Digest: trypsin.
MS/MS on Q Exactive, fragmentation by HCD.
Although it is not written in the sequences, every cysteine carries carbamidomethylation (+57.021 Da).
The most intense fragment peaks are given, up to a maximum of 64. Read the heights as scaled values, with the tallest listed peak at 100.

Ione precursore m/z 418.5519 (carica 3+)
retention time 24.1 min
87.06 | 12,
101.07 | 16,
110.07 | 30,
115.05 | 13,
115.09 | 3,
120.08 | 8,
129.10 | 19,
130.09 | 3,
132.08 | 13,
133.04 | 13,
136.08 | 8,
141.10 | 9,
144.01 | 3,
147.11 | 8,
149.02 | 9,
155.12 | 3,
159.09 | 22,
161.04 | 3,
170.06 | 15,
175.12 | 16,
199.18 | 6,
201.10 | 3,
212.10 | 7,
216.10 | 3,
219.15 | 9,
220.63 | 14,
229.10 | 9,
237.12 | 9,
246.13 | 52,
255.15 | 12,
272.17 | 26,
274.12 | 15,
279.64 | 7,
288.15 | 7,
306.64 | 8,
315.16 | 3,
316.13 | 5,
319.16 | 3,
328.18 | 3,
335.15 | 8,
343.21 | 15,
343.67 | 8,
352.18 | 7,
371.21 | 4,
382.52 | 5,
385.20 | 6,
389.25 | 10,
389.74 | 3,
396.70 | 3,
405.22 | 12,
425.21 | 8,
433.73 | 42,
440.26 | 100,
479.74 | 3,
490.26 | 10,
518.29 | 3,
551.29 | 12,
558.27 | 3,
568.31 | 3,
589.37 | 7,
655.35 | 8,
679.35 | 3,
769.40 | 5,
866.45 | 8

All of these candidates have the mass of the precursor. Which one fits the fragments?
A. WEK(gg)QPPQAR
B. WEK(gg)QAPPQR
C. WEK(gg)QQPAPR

The answer is C. The counts of b and y ions that match are 6 for A, 6 for B and 10 for C.

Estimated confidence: very strong, 99%
Identified fragments: y1+ = 175.12 | y2+ = 272.17 | y3+ = 343.21 | y4+ = 440.26 | y4++ = 220.63 | y5+ = 568.31 | b2+ = 316.13 | b3+ = 558.27 | b3++ = 279.64 | b4++ = 343.67 | y2-NH3+ = 255.15 | y5-NH3+ = 551.29 | y6-NH3+ = 679.35 | b4-NH3++ = 335.15 | int(QQPA) = 425.21 | imm. Q = 101.07 | imm. W = 159.09